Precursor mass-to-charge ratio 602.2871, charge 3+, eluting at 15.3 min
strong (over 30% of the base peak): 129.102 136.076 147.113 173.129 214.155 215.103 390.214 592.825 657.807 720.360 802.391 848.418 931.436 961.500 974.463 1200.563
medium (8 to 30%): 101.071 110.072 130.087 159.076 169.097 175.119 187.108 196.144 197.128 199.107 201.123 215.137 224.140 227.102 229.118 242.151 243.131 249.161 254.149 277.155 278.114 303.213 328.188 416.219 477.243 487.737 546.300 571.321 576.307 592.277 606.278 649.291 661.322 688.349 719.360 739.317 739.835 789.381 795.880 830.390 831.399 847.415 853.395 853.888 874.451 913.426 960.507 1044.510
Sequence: VDLYNPEGQQDQDRK (99%)
Modifications: none
Error: +0.4 ppm
Explained intensity: 34%
Backbone bonds with an ion: 11 of 14
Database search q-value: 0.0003
Organism: Homo sapiens
Fragment ions:
101.071 → immonium Q
129.102 → y1-H2O
130.087 → y1-NH3
136.076 → immonium Y
147.113 → y1
187.108 → a2
215.103 → b2
303.213 → y2
328.188 → b3
487.737 → y8++
546.300 → y4
592.277 → y10-NH3++
649.291 → y11-NH3++
657.807 → y11++
661.322 → y5
789.381 → y6
795.880 → y13++
853.395 → y14++
974.463 → y8
1200.563 → y10

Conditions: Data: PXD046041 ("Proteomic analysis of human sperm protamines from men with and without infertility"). The sample derives from Homo sapiens. The study assesses protamine isoforms and post-translational modifications in human sperm to find how they differ in infertile men with reduced sperm motility or low sperm count. Sperm from fertile normozoospermic men, infertile asthenozoospermic men and infertile oligoasthenoteratozoospermic men were analysed by top-down and bottom-up LC-MS. These bottom-up runs digest gel-isolated protamine bands with trypsin, chymotrypsin or elastase. Experimental condition: material: sperm; extract: acid-extracted protamines, gel bands of protamine 1 and 2. Protease used: trypsin. The instrument was Orbitrap Fusion Lumos.